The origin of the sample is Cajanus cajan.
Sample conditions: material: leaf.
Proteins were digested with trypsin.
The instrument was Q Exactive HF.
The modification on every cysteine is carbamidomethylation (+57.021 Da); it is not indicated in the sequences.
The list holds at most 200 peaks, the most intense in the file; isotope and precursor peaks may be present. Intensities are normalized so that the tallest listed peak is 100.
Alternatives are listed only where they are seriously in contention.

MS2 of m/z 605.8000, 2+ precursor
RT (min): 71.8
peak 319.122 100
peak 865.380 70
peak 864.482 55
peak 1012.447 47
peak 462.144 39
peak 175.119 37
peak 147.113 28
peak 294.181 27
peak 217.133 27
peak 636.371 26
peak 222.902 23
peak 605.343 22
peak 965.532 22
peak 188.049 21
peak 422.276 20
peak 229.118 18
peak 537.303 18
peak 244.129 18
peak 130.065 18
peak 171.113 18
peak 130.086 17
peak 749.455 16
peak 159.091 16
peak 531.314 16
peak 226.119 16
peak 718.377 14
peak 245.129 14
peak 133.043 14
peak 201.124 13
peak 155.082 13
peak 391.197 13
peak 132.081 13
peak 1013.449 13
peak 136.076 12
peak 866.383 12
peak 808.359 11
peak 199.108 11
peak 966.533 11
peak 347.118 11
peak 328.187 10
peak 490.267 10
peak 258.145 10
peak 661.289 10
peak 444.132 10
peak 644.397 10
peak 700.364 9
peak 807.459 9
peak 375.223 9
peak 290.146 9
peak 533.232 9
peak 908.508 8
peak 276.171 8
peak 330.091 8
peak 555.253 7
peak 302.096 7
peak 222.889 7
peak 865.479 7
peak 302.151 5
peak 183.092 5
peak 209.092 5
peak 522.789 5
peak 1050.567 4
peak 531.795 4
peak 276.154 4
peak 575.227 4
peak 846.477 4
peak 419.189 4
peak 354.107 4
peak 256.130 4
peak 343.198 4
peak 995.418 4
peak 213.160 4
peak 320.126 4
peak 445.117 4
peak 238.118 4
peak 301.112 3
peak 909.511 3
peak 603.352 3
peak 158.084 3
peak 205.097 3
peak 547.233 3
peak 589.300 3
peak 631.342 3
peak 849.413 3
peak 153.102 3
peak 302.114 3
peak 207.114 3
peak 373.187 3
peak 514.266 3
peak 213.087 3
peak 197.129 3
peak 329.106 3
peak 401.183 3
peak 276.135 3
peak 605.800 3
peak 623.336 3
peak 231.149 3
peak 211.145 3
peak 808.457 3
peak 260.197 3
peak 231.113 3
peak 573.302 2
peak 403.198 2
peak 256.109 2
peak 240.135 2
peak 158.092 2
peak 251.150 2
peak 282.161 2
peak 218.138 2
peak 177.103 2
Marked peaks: y1 +K (147.113), y2 +F (294.181), y3 +K (422.276), y4 +D (537.303), y5 +V (636.371), y6 +I (749.455), y7 +D (864.482), y8 +W (1050.567), b2 +CW (347.118), b3 +D (462.144), b4 +I (575.227), y1-NH3 (130.086), y2-H2O (276.171), y7-H2O (846.477), b2-H2O (329.106), b3-H2O (444.132), a1 (133.043), a2 (319.122), a4 (547.233), prec²⁺ (605.800), DIV internal (328.187), VDK internal (343.198), DKF internal (391.197), VDKF internal (490.267), WDIV internal (514.266), W immonium (159.091), a2 iso1 (320.126), y7 iso1 (865.479)
Possible sequences:
#1 CWDIVDKFK: very strong
Modifications: only the fixed ones
Calculated mass: 1209.5852 Da
Share of listed intensity explained: 39%
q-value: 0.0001
Taxon: Cajanus cajan
Precursor neutral mass: 1209.585 Da
Residues whose order the peaks leave open: none